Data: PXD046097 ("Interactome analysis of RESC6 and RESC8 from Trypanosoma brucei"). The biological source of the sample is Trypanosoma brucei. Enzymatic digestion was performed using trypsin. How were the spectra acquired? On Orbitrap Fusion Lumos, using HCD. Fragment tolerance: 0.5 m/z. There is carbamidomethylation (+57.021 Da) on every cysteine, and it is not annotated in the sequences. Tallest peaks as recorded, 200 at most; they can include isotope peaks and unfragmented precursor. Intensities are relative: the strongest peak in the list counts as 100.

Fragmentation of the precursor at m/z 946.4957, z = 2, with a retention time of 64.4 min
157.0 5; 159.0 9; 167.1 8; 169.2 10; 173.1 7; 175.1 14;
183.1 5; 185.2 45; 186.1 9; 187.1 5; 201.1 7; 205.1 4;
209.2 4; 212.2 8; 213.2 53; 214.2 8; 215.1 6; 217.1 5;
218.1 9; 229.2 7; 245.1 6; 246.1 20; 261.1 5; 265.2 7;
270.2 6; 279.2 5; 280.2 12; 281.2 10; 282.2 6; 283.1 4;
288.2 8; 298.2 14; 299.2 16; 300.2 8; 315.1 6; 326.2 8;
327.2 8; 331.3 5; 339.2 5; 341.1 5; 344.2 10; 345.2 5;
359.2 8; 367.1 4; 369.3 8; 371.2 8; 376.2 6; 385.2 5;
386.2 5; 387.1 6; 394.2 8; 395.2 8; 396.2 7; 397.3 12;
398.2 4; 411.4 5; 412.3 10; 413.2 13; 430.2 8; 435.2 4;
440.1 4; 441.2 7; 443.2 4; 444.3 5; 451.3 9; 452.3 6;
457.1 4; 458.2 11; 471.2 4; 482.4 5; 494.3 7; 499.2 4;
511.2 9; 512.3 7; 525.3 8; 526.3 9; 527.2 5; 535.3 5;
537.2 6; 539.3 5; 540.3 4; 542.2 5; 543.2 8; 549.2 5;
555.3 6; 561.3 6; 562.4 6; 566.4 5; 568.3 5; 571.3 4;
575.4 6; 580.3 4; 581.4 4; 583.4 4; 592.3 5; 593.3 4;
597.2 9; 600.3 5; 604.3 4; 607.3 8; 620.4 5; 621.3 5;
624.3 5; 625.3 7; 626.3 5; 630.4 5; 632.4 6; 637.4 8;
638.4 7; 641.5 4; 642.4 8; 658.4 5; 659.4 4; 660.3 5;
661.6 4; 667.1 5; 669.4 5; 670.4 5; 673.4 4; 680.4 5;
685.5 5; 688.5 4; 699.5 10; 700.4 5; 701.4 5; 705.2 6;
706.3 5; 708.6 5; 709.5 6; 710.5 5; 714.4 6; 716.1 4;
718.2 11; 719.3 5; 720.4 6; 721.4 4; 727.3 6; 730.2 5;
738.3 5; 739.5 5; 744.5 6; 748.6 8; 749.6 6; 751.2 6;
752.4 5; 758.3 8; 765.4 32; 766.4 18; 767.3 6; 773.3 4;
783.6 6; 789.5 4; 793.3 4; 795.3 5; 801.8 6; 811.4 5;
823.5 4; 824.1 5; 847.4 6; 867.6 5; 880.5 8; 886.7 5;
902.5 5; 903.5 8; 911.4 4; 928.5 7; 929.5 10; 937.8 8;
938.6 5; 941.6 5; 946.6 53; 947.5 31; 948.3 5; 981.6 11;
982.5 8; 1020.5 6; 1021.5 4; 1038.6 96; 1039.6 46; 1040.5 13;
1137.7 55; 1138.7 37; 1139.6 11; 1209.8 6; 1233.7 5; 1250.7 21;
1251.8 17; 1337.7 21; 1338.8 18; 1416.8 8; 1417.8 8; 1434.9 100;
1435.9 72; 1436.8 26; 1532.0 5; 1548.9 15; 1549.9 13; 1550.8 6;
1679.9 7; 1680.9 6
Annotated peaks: y1 +R = 175.1, y2 +L = 288.2, y3 +Y = 451.3, y4 +W = 637.4, y5 +Q = 765.4, y6 +D = 880.5, y7 +T = 981.6, y8 +G = 1038.6, y9 +V = 1137.7, y10 +L = 1250.7, y11 +S = 1337.7, y12 +P = 1434.9, y12++ = 718.2, y13 +N = 1548.9, y14 +M = 1679.9, b2 +VL = 213.2, b3 +M = 344.2, b4 +N = 458.2, b5 +P = 555.3, b6 +S = 642.4, y2-H2O = 270.2, y4-NH3 = 620.4, y8-H2O = 1020.5, y10-NH3 = 1233.7, y12-H2O = 1416.8, y12-NH3 = 1417.8, b3-H2O = 326.2, b4-NH3 = 441.2, b6-H2O = 624.3, b6-NH3 = 625.3, b7-NH3 = 738.3, a2 = 185.2, parent-H2O++ = 937.8, W immonium = 159.0, y5 iso1 = 766.4, y7 iso1 = 982.5, y8 iso1 = 1039.6, y9 iso1 = 1138.7, y10 iso1 = 1251.8, y11 iso1 = 1338.8, y12 iso1 = 1435.9, y13 iso1 = 1549.9, y14 iso1 = 1680.9
Possible peptides:
- VLMNPSLVGTDQWYLR - 0.99
Calculated monoisotopic mass: 1890.9662 Da
Mass error: +5.6 ppm
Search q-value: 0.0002
Protein match: Uncharacterized protein (Tb06.4M18.830, Q584R8)
Observed mass: 1890.977 Da